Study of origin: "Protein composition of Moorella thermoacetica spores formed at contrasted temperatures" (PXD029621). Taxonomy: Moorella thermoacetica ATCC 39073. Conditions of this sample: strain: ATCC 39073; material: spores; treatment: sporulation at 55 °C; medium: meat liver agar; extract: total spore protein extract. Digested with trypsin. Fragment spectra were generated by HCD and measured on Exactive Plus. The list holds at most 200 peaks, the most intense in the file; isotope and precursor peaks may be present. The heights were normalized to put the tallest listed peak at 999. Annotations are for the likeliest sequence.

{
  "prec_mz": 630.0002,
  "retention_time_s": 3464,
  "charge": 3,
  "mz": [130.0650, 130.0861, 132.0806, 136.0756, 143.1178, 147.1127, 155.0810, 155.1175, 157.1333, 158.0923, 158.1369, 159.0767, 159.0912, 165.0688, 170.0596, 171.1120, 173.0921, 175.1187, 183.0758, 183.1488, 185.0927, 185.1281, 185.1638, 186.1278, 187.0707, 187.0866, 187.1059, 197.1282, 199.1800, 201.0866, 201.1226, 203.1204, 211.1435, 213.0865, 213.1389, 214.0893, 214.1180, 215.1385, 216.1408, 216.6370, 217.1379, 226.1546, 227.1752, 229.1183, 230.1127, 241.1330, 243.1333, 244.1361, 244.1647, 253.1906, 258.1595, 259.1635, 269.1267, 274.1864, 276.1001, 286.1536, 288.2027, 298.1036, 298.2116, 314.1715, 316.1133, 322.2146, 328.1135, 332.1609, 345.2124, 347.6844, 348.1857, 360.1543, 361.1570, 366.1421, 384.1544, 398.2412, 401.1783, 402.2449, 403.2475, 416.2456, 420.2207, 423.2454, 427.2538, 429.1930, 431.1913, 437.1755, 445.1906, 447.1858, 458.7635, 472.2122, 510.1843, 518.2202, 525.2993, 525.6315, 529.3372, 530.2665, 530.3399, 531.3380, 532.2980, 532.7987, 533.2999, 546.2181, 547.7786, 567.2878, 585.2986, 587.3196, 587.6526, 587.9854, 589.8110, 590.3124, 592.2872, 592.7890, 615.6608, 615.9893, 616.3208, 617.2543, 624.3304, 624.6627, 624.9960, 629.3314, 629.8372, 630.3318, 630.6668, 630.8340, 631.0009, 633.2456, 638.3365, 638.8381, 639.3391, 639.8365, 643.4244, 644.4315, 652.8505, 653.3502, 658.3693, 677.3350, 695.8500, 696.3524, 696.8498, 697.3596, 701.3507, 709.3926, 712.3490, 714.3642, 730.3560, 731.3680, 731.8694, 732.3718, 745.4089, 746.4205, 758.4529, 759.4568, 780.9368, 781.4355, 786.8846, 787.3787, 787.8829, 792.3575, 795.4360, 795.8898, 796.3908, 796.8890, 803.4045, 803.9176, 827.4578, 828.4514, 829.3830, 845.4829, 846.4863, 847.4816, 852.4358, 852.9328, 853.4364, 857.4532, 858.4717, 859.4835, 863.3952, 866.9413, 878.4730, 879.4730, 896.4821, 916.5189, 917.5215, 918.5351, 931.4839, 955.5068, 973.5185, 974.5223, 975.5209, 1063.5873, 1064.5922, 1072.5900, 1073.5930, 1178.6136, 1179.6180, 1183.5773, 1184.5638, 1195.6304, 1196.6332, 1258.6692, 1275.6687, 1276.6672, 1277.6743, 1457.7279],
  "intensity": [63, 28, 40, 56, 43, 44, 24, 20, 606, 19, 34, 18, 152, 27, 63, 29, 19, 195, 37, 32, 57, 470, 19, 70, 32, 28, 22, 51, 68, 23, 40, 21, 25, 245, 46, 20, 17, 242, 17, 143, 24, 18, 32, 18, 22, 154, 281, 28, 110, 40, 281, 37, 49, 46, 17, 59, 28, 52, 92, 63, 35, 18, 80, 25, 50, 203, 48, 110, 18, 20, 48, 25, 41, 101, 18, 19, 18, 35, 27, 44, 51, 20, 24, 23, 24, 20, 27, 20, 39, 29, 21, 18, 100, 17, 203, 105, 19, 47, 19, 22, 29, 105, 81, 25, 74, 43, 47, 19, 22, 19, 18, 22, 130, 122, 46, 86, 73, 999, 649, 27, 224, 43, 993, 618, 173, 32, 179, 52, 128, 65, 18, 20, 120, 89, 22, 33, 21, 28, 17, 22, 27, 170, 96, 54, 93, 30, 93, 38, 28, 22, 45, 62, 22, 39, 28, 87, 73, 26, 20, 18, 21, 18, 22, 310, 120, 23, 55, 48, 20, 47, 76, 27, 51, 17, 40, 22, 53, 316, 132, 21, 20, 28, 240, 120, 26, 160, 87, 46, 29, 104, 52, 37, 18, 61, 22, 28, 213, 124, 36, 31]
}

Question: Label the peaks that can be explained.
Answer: a_2 157.1333, y_1-NH3 158.0923, a_2+i 158.1369, int. AS 159.0767, int. EA-CO 173.0921, y_1 175.1187, int. EA-H2O 183.0758, int. DP-CO 185.0927, b_2 185.1281, int. AD 187.0707, int. LL-CO 199.1800, int. EA 201.0866, int. DL-CO 201.1226, int. DP 213.0865, int. DP+i 214.0893, int. LE-CO 215.1385, int. LE-CO+i 216.1408, int. LL 227.1752, int. DL 229.1183, int. LE 243.1333, int. LE+i 244.1361, y_2 274.1864, int. EAD-H2O 298.1036, b_3 298.2116, int. LEA 314.1715, int. EAD 316.1133, y_5^2 322.2146, int. DPD 328.1135, int. PDF 360.1543, int. PDF+i 361.1570, y_3 402.2449, y_3+i 403.2475, y_7^2 423.2454, b_4 427.2538, int. PDFA 431.1913, y_8^2 458.7635, int. PDFAS 518.2202, y_4 530.3399, y_9^2 532.2980, y_9^2+i 532.7987, y_9^2+2i 533.2999, y_10^2 589.8110, y_10^2+i 590.3124, int. PDFASD 633.2456, y_11^2 638.3365, y_11^2+i 638.8381, y_11^2+2i 639.3391, y_11^2+3i 639.8365, y_5 643.4244, y_5+i 644.4315, y_12^2 695.8500, y_12^2+i 696.3524, y_12^2+2i 696.8498, y_13^2 731.3680, y_13^2+i 731.8694, y_13^2+2i 732.3718, y_6 758.4529, y_6+i 759.4568, y_14-H2O^2 786.8846, y_14-NH3^2 787.3787, y_14-NH3^2+i 787.8829, y_14^2 795.8898, y_14^2+i 796.3908, y_14^2+2i 796.8890, y_7 845.4829, y_7+i 846.4863, y_15^2 852.4358, y_15^2+i 852.9328, y_15^2+2i 853.4364, y_8 916.5189, y_8+i 917.5215, y_9 1063.5873, y_9+i 1064.5922, y_10 1178.6136, y_10+i 1179.6180, y_11 1275.6687, y_11+i 1276.6672, y_11+2i 1277.6743

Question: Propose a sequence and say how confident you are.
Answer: ALLEADPDFASDLKQVR, probability 0.99

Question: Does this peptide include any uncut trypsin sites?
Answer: 1 found, after K14.

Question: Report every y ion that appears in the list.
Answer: y1, y2, y3, y4, y5, y6, y7, y8, y9, y10, y11, y12, y13, y14 and y15.

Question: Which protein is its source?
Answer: BREX system P-loop protein BrxC (Moth_2242, Q2RGB0), residues 210 to 226; it is shared, with other genes numbering 1.

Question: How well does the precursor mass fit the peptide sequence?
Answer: Calculation gives m/z 629.9985, hence an error of +2.6 ppm.